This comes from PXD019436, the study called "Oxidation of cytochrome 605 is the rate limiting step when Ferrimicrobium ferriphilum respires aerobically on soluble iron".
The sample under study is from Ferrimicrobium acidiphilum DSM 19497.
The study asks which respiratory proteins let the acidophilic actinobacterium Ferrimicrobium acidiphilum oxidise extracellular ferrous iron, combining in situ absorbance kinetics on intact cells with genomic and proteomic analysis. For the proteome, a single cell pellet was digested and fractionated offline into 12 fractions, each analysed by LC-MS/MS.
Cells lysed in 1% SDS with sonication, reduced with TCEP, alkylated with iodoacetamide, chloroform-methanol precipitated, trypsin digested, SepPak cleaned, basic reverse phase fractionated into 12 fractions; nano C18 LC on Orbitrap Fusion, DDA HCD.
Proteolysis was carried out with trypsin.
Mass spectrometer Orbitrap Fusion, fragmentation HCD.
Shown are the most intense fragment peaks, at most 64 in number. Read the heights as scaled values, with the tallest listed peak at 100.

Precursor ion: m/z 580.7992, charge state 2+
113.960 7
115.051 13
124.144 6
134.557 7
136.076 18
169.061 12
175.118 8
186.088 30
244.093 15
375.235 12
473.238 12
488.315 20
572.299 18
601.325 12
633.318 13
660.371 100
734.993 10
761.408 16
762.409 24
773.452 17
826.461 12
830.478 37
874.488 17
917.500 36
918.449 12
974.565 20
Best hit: GGESGIGDIVTR
Certainty: almost certain
Calculated mass: 1159.5833 Da | Bond coverage: 8 of 11 | Organism: Ferrimicrobium acidiphilum | Order not shown by the fragments: G7-D8, V10-T11
Peak labels: 660.371 [y6]; 830.478 [y8]; 917.500 [y9]; 488.315 [y4]; 773.452 [y7]; 244.093 [b3]; 115.051 [b2]; 375.235 [y3]; 175.118 [y1]